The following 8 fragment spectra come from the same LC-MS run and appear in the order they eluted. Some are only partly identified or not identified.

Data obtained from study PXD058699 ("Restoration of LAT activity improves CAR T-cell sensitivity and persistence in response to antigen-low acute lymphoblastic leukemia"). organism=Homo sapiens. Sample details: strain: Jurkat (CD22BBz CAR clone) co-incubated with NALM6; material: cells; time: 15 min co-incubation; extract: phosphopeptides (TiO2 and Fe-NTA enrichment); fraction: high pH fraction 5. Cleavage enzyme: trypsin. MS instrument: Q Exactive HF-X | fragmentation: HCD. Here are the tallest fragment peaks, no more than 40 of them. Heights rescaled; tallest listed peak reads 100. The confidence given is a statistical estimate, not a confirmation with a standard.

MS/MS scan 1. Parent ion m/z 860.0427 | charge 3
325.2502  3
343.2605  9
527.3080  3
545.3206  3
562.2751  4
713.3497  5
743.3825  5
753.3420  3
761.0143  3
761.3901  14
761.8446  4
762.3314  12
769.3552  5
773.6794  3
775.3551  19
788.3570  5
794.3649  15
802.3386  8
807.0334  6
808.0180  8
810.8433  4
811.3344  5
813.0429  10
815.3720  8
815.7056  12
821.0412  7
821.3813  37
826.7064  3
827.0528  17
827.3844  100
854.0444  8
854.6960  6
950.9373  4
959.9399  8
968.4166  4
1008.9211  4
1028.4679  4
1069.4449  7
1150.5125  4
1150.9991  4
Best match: VGPGNHGTEGSGGER(+6.02)HS(+79.97)DTDSDR(+6.02)R(+6.02)
Conf.: speculative
Alternatives: VGPGNHGTEGS(+79.97)GGER(+6.02)HSDTDSDR(+6.02)R(+6.02) (speculative); VGPGNHGT(+79.97)EGSGGER(+6.02)HSDTDSDR(+6.02)R(+6.02) (speculative)
Taxon: Homo sapiens
Ions assigned for the first candidate:
325.2502  3 <y_2-H2O>
343.2605  9 <y_2>
527.3080  3 <y_4-H2O>
545.3206  3 <y_4>
562.2751  4 <b_6>
713.3497  5 <?>
743.3825  5 <y_6-H2O>
753.3420  3 <?>
761.0143  3 <?>
761.3901  14 <y_6>
761.8446  4 <?>
762.3314  12 <?>
769.3552  5 <?>
773.6794  3 <?>
775.3551  19 <?>
788.3570  5 <?>
794.3649  15 <?>
802.3386  8 <?>
807.0334  6 <?>
808.0180  8 <y_22(3+)>
810.8433  4 <?>
811.3344  5 <?>
813.0429  10 <?>
815.3720  8 <?>
815.7056  12 <?>
821.0412  7 <?>
821.3813  37 <?>
826.7064  3 <?>
827.0528  17 <?>
827.3844  100 <precursor-H3PO4(3+)>
854.0444  8 <precursor-H2O(3+)>
854.6960  6 <?>
950.9373  4 <?>
959.9399  8 <y_18-H3PO4(2+)>
968.4166  4 <b_20-H3PO4(2+)>
1008.9211  4 <y_18(2+)>
1028.4679  4 <y_19-H3PO4(2+)>
1069.4449  7 <b_22-H3PO4(2+)>
1150.5125  4 <b_23-H3PO4(2+)>
1150.9991  4 <?>

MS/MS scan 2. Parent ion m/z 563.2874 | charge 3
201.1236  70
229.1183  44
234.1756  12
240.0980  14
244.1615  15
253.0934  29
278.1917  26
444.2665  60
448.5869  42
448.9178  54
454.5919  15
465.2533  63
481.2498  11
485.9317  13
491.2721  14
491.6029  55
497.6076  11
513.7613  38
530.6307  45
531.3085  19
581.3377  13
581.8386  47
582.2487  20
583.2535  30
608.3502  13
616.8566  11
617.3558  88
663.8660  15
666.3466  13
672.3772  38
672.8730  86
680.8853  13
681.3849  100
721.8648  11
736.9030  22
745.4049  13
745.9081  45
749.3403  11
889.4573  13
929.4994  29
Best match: VEQATK(+4.03)PS(+79.97)FESGR(+6.02)R(+6.02)
Conf.: fair
Alternatives: VEQATK(+4.03)PSFES(+79.97)GR(+6.02)R(+6.02) (speculative)
Taxon: Homo sapiens
Ions assigned for the first candidate:
201.1236  70 <a_2>
229.1183  44 <b_2>
234.1756  12 <internal TK(+4.03)>
240.0980  14 <?>
244.1615  15 <y_4(2+)>
253.0934  29 <?>
278.1917  26 <?>
444.2665  60 <?>
448.5869  42 <?>
448.9178  54 <?>
454.5919  15 <?>
465.2533  63 <y_8-H3PO4(2+)>
481.2498  11 <?>
485.9317  13 <?>
491.2721  14 <?>
491.6029  55 <?>
497.6076  11 <?>
513.7613  38 <?>
530.6307  45 <precursor-H3PO4(3+)>
531.3085  19 <y_9-H3PO4(2+)>
581.3377  13 <?>
581.8386  47 <y_10-H3PO4(2+)>
582.2487  20 <?>
583.2535  30 <?>
608.3502  13 <?>
616.8566  11 <?>
617.3558  88 <y_11-H3PO4(2+)>
663.8660  15 <?>
666.3466  13 <y_11(2+)>
672.3772  38 <?>
672.8730  86 <?>
680.8853  13 <?>
681.3849  100 <y_12-H3PO4(2+)>
721.8648  11 <y_12-NH3(2+)>
736.9030  22 <?>
745.4049  13 <y_6-H2O>
745.9081  45 <y_13-H3PO4(2+)>
749.3403  11 <?>
889.4573  13 <?>
929.4994  29 <y_8-H3PO4>

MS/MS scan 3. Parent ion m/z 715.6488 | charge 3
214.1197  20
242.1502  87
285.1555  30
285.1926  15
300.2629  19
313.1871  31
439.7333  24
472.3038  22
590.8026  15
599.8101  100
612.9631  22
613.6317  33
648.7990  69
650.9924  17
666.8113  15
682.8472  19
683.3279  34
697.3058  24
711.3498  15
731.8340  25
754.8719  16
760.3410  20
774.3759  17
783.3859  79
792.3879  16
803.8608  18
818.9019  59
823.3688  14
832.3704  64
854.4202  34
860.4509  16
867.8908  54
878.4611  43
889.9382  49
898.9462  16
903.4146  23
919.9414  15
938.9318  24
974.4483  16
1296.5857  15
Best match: VAAAAGSGPS(+79.97)PPGS(+79.97)PGHDR(+6.02)ER(+6.02)
Conf.: firm
Modified residues: phosphorylation on S10, phosphorylation on S14, a heavy SILAC label on R19 and a heavy SILAC label on R21; Taxon: Homo sapiens
Ions assigned:
214.1197  20 <internal AAA>
242.1502  87 <b_3>
285.1555  30 <internal AAAA>
285.1926  15 <a_4>
300.2629  19 <?>
313.1871  31 <b_4>
439.7333  24 <y_7(2+)>
472.3038  22 <y_3>
590.8026  15 <?>
599.8101  100 <y_11-H3PO4(2+)>
612.9631  22 <?>
613.6317  33 <?>
648.7990  69 <y_11(2+)>
650.9924  17 <?>
666.8113  15 <?>
682.8472  19 <?>
683.3279  34 <?>
697.3058  24 <?>
711.3498  15 <?>
731.8340  25 <y_13-H3PO4(2+)>
754.8719  16 <?>
760.3410  20 <y_14-H3PO4(2+)>
774.3759  17 <?>
783.3859  79 <?>
792.3879  16 <?>
803.8608  18 <y_15-H3PO4(2+)>
818.9019  59 <?>
823.3688  14 <?>
832.3704  64 <y_16-H3PO4(2+)>
854.4202  34 <?>
860.4509  16 <y_7-H2O>
867.8908  54 <y_17-H3PO4(2+)>
878.4611  43 <y_7>
889.9382  49 <?>
898.9462  16 <?>
903.4146  23 <y_18-H3PO4(2+)>
919.9414  15 <?>
938.9318  24 <y_19-H3PO4(2+)>
974.4483  16 <y_20-H3PO4(2+)>
1296.5857  15 <y_11>

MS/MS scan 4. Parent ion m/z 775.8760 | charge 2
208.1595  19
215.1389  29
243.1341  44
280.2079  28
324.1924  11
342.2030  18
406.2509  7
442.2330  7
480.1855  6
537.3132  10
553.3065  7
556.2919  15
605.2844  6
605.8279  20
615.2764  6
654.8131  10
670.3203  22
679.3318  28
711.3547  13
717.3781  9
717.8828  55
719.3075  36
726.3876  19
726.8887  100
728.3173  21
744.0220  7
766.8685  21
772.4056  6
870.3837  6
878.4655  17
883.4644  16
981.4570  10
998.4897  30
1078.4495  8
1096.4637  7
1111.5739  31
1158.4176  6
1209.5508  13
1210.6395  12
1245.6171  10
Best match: ELVLDNS(+79.97)R(+6.02)SNEGK(+4.03)
Conf.: tentative
Alternatives: ELVLDNSR(+6.02)S(+79.97)NEGK(+4.03) (tentative)
Taxon: Homo sapiens
Ions assigned for the first candidate:
208.1595  19 <y_2>
215.1389  29 <a_2>
243.1341  44 <b_2>
280.2079  28 <?>
324.1924  11 <b_3-H2O>
342.2030  18 <b_3>
406.2509  7 <?>
442.2330  7 <y_8-H3PO4(2+)>
480.1855  6 <?>
537.3132  10 <?>
553.3065  7 <?>
556.2919  15 <y_10-H3PO4(2+)>
605.2844  6 <y_10(2+)>
605.8279  20 <y_11-H3PO4(2+)>
615.2764  6 <?>
654.8131  10 <y_11(2+)>
670.3203  22 <?>
679.3318  28 <?>
711.3547  13 <y_12(2+)>
717.3781  9 <?>
717.8828  55 <?>
719.3075  36 <?>
726.3876  19 <?>
726.8887  100 <precursor-H3PO4(2+)>
728.3173  21 <?>
744.0220  7 <?>
766.8685  21 <precursor-H2O(2+)>
772.4056  6 <?>
870.3837  6 <?>
878.4655  17 <?>
883.4644  16 <y_8-H3PO4>
981.4570  10 <?>
998.4897  30 <y_9-H3PO4>
1078.4495  8 <y_9-H2O>
1096.4637  7 <y_9>
1111.5739  31 <y_10-H3PO4>
1158.4176  6 <?>
1209.5508  13 <y_10>
1210.6395  12 <y_11-H3PO4>
1245.6171  10 <b_11-H3PO4>

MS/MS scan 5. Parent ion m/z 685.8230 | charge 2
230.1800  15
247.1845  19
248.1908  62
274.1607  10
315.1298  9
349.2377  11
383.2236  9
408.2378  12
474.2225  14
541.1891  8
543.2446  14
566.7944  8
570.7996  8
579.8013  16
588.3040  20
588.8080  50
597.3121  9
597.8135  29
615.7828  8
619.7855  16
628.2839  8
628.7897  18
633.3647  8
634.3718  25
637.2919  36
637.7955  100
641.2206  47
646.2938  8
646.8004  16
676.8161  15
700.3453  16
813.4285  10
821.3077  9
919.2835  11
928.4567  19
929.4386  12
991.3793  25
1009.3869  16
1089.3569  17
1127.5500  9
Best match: QDAQDLYEAGEK(+4.03)
Conf.: good
Modified residues: a SILAC label on K12; Taxon: Homo sapiens
Ions assigned:
230.1800  15 <?>
247.1845  19 <?>
248.1908  62 <?>
274.1607  10 <?>
315.1298  9 <b_3>
349.2377  11 <?>
383.2236  9 <?>
408.2378  12 <y_4>
474.2225  14 <?>
541.1891  8 <b_5-NH3>
543.2446  14 <?>
566.7944  8 <?>
570.7996  8 <?>
579.8013  16 <?>
588.3040  20 <?>
588.8080  50 <?>
597.3121  9 <?>
597.8135  29 <?>
615.7828  8 <?>
619.7855  16 <?>
628.2839  8 <?>
628.7897  18 <?>
633.3647  8 <?>
634.3718  25 <?>
637.2919  36 <?>
637.7955  100 <?>
641.2206  47 <?>
646.2938  8 <?>
646.8004  16 <?>
676.8161  15 <precursor-H2O(2+)>
700.3453  16 <y_6>
813.4285  10 <y_7>
821.3077  9 <?>
919.2835  11 <?>
928.4567  19 <y_8>
929.4386  12 <?>
991.3793  25 <?>
1009.3869  16 <?>
1089.3569  17 <?>
1127.5500  9 <y_10>

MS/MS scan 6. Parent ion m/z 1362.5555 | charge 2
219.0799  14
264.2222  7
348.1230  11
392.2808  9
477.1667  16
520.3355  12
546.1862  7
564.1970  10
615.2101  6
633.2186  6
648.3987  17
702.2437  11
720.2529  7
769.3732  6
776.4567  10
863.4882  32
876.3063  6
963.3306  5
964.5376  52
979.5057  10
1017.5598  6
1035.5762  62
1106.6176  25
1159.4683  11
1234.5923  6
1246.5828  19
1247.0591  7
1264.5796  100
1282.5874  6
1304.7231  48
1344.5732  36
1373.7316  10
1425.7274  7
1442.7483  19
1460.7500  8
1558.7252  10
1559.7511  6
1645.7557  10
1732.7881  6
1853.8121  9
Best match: M(+15.99)AEESSS(+79.97)SSSSSS(+79.97)PTAATSQQQQLK(+4.03)
Conf.: speculative
Alternatives: M(+15.99)AEESS(+79.97)SSSSSSS(+79.97)PTAATSQQQQLK(+4.03) (speculative); M(+15.99)AEESSSS(+79.97)SSSSS(+79.97)PTAATSQQQQLK(+4.03) (speculative); M(+15.99)AEESSSSS(+79.97)SSSS(+79.97)PTAATSQQQQLK(+4.03) (speculative)
Ions assigned for the first candidate:
219.0799  14 <b_2>
264.2222  7 <y_2>
348.1230  11 <b_3>
392.2808  9 <y_3>
477.1667  16 <b_4>
520.3355  12 <y_4>
546.1862  7 <b_5-H2O>
564.1970  10 <b_5>
615.2101  6 <?>
633.2186  6 <b_6-H2O>
648.3987  17 <y_5>
702.2437  11 <?>
720.2529  7 <b_7-H3PO4>
769.3732  6 <?>
776.4567  10 <y_6>
863.4882  32 <y_7>
876.3063  6 <?>
963.3306  5 <?>
964.5376  52 <y_8>
979.5057  10 <?>
1017.5598  6 <y_9-H2O>
1035.5762  62 <y_9>
1106.6176  25 <y_10>
1159.4683  11 <?>
1234.5923  6 <?>
1246.5828  19 <?>
1247.0591  7 <?>
1264.5796  100 <?>
1282.5874  6 <?>
1304.7231  48 <y_12>
1344.5732  36 <?>
1373.7316  10 <y_13-H3PO4>
1425.7274  7 <?>
1442.7483  19 <?>
1460.7500  8 <?>
1558.7252  10 <?>
1559.7511  6 <?>
1645.7557  10 <?>
1732.7881  6 <?>
1853.8121  9 <?>

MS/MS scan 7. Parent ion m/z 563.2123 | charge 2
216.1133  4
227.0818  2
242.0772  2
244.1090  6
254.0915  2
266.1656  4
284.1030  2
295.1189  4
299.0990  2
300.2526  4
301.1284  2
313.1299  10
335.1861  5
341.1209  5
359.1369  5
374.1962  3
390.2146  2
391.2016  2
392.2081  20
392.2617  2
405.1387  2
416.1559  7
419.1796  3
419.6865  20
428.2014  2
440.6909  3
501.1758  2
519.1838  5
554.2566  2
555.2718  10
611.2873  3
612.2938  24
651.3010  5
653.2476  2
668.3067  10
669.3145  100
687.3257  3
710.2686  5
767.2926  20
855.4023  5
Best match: DGWGGYGS(+79.97)DK(+4.03)
Conf.: fair
Ions assigned:
216.1133  4 <internal GW-CO>
227.0818  2 <?>
242.0772  2 <?>
244.1090  6 <internal GW>
254.0915  2 <?>
266.1656  4 <y_2>
284.1030  2 <?>
295.1189  4 <?>
299.0990  2 <?>
300.2526  4 <?>
301.1284  2 <internal GWG>
313.1299  10 <?>
335.1861  5 <y_3-H3PO4>
341.1209  5 <b_3-H2O>
359.1369  5 <b_3>
374.1962  3 <?>
390.2146  2 <?>
391.2016  2 <?>
392.2081  20 <y_4-H3PO4>
392.2617  2 <?>
405.1387  2 <?>
416.1559  7 <b_4>
419.1796  3 <?>
419.6865  20 <?>
428.2014  2 <y_8-H3PO4(2+)>
440.6909  3 <?>
501.1758  2 <?>
519.1838  5 <?>
554.2566  2 <?>
555.2718  10 <y_5-H3PO4>
611.2873  3 <?>
612.2938  24 <y_6-H3PO4>
651.3010  5 <?>
653.2476  2 <y_5>
668.3067  10 <?>
669.3145  100 <y_7-H3PO4>
687.3257  3 <?>
710.2686  5 <y_6>
767.2926  20 <y_7>
855.4023  5 <y_8-H3PO4>

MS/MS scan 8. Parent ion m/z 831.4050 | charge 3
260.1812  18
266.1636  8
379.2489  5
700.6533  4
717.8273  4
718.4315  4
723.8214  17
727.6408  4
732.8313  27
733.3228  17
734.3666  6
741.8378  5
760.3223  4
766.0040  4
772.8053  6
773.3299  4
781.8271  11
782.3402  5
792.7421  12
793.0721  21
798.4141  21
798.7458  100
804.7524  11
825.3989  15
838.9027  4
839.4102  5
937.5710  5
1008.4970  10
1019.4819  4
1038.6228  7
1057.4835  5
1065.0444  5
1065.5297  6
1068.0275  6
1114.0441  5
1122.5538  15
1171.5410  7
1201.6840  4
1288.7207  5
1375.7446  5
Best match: R(+6.02)PPS(+79.97)SSSSSSASSYTGR(+6.02)PIELDK(+4.03)
Conf.: speculative
Alternatives: R(+6.02)PPSS(+79.97)SSSSSASSYTGR(+6.02)PIELDK(+4.03) (speculative); R(+6.02)PPSSS(+79.97)SSSSASSYTGR(+6.02)PIELDK(+4.03) (speculative); R(+6.02)PPSSSS(+79.97)SSSASSYTGR(+6.02)PIELDK(+4.03) (speculative)
Ions assigned for the first candidate:
260.1812  18 <b_2>
266.1636  8 <y_2>
379.2489  5 <y_3>
700.6533  4 <?>
717.8273  4 <?>
718.4315  4 <y_6>
723.8214  17 <?>
727.6408  4 <?>
732.8313  27 <?>
733.3228  17 <?>
734.3666  6 <?>
741.8378  5 <?>
760.3223  4 <?>
766.0040  4 <?>
772.8053  6 <?>
773.3299  4 <?>
781.8271  11 <?>
782.3402  5 <?>
792.7421  12 <?>
793.0721  21 <?>
798.4141  21 <?>
798.7458  100 <precursor-H3PO4(3+)>
804.7524  11 <?>
825.3989  15 <precursor-H2O(3+)>
838.9027  4 <b_17-H3PO4(2+)>
839.4102  5 <b_17-H3PO4(2+)+i>
937.5710  5 <y_8>
1008.4970  10 <b_20-H3PO4(2+)>
1019.4819  4 <b_11-H3PO4>
1038.6228  7 <y_9>
1057.4835  5 <b_20(2+)>
1065.0444  5 <b_21-H3PO4(2+)>
1065.5297  6 <?>
1068.0275  6 <y_21-H3PO4(2+)>
1114.0441  5 <?>
1122.5538  15 <b_22-H3PO4(2+)>
1171.5410  7 <b_22(2+)>
1201.6840  4 <y_10>
1288.7207  5 <y_11>
1375.7446  5 <y_12>